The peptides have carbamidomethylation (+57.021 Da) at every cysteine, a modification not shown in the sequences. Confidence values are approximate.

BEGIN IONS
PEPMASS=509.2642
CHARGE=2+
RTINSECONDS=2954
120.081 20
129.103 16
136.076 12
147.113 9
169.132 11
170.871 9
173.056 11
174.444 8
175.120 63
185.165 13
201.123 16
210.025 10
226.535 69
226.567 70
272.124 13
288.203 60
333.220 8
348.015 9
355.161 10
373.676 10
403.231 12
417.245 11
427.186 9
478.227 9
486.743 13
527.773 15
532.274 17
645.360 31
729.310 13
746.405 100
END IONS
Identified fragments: y6 = 746.405, y1 = 175.120, y2 = 288.203, y5 = 645.360, y4 = 532.274, internal-VT = 201.123, b3 = 272.124, b2 = 173.056, y3 = 417.245, b4-H2O = 355.161
Peptide candidates: {"DGVTLDEIR": "99%"}
Calculated monoisotopic mass: 1016.5138 Da
Error: +0.0 ppm
Share of listed intensity explained: 49%
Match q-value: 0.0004
Precursor neutral mass: 1016.514 Da
Order not shown by the fragments: D1-G2

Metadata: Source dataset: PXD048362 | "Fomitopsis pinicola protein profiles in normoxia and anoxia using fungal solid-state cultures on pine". The biological source of the sample is Fomitopsis pinicola. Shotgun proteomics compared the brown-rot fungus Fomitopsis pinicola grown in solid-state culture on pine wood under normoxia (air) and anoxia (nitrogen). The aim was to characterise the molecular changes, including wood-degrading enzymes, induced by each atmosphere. The proteins were cleaved with trypsin. MS/MS acquired on Orbitrap Exploris 480.